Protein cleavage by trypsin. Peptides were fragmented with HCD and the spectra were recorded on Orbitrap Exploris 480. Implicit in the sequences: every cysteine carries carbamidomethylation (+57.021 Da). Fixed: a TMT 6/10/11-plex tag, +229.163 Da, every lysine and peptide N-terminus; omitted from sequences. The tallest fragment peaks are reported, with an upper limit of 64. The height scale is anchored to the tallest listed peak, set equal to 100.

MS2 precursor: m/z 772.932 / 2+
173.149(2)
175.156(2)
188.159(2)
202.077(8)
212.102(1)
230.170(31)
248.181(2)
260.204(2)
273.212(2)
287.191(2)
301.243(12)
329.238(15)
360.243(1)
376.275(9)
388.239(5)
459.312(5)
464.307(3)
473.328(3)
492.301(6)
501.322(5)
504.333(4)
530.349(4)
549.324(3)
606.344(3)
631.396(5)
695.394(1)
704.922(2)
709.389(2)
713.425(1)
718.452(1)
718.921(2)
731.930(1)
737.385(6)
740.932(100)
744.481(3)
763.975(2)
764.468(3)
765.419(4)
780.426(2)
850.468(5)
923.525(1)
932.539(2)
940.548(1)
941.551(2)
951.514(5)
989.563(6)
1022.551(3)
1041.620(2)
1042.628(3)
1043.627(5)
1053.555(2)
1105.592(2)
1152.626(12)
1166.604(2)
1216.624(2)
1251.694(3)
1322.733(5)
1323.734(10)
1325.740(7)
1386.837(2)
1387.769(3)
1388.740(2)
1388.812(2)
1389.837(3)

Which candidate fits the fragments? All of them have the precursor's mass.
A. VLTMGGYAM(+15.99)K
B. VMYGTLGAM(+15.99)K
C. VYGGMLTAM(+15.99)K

C (VYGGMLTAM(+15.99)K).

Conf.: 0.99
Fragment matches: 230.170 [whole tag]; 301.243 [a1]; 329.238 [b1]; 376.275 [y1]; 459.312 [y2-64]; 464.307 [a2]; 492.301 [b2]; 530.349 [y3-64]; 549.324 [b3]; 606.344 [b4]; 631.396 [y4-64]; 695.394 [y4]; 709.389 [a5]; 737.385 [b5]; 740.932 [precursor-64^2]; 744.481 [y5-64]; 850.468 [b6]; 923.525 [a7]; 932.539 [y7-64]; 951.514 [b7]; 989.563 [y8-64]; 1022.551 [b8]; 1053.555 [y8]; 1105.592 [b9-64]; 1152.626 [y9-64]; 1216.624 [y9]